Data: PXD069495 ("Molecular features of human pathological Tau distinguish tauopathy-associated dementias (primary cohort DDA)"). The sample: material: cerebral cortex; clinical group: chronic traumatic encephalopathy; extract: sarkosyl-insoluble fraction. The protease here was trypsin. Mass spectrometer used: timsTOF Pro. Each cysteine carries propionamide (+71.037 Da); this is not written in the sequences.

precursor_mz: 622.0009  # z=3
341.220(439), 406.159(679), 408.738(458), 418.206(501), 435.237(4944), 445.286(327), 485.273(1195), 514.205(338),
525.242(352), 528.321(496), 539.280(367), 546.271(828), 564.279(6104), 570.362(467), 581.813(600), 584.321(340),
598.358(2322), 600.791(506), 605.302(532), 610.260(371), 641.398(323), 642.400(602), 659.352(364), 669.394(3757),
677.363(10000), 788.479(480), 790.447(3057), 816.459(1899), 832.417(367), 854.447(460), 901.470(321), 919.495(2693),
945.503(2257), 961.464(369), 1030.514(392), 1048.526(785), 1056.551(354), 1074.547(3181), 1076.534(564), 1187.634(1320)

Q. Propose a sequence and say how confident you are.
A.
- KENIIAFEEIIEPYR (high)

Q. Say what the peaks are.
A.
341.220	internal-NII
406.159	internal-FEE
408.738	b7^2+
418.206	y3-17
435.237	y3
485.273	b4
546.271	y4-18
564.279	y4
570.362	a5
598.358	b5
641.398	a6
659.352	y5-18
669.394	b6
677.363	y5
790.447	y6
816.459	b7
919.495	y7
945.503	b8
1030.514	y8-18
1048.526	y8
1074.547	b9
1187.634	b10

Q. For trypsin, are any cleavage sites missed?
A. Number missed: 1, directly after K1.

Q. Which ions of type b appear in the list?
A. b4, b5, b6, b7, b8, b9 and b10.

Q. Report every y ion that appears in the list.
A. y3, y4, y5, y6, y7 and y8.